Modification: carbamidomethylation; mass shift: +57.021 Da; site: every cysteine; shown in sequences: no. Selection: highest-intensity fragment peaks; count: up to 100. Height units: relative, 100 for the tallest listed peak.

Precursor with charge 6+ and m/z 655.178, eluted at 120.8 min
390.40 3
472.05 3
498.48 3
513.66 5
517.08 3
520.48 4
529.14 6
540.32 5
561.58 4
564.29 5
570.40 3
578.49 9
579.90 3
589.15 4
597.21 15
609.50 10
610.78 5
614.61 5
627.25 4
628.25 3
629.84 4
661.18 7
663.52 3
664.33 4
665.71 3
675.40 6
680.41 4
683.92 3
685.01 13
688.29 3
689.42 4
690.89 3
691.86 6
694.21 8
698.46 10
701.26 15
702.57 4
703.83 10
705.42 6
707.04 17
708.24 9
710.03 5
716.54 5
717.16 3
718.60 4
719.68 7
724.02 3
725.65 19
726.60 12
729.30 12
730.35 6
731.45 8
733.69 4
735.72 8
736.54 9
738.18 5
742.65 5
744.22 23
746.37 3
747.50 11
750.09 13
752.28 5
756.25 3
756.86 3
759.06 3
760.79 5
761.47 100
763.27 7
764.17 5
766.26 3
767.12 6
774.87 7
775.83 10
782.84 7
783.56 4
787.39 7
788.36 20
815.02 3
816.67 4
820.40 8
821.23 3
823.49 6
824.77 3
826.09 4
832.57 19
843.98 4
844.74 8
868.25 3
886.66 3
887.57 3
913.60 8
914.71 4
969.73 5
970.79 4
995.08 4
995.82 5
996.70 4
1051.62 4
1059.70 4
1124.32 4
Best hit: DGLKVHEYNVIKGLLEEYYNVEKLFSGINKREE - 0.99
PTMs: none
Calculated monoisotopic mass: 3925.0262 Da
Backbone bonds with an ion: 6 of 32
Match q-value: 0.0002
Source protein: Acetyl-CoA carboxylase (cut6, P78820)
Residues: 926-958
Species: Schizosaccharomyces pombe
Measured neutral mass: 3925.024 Da
Order taken from the database: D1-V10, I11-E16, E17-Y18, Y19-V21, E22-G27, N29-E33
Peak labels: 578.49 is b10++ | 675.40 is y5+ | 707.04 is y17+++ | 725.65 is y12++ | 761.47 is b7-H2O+ | 788.36 is y6+ | 913.60 is y15++

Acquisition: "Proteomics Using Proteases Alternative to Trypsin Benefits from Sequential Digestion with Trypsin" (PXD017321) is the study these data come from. Sample organism: Schizosaccharomyces pombe OY26. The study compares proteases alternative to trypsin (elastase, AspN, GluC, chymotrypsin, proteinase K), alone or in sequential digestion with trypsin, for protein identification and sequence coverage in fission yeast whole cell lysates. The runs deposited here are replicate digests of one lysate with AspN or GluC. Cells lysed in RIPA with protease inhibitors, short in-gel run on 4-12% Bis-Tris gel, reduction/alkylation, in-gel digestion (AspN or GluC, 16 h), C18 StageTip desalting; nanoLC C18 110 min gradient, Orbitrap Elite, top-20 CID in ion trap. The peptides result from digestion with Asp-N. Instrument used: LTQ Orbitrap Elite. Fragmentation used: CID. Fragment tolerance: 0.5 m/z.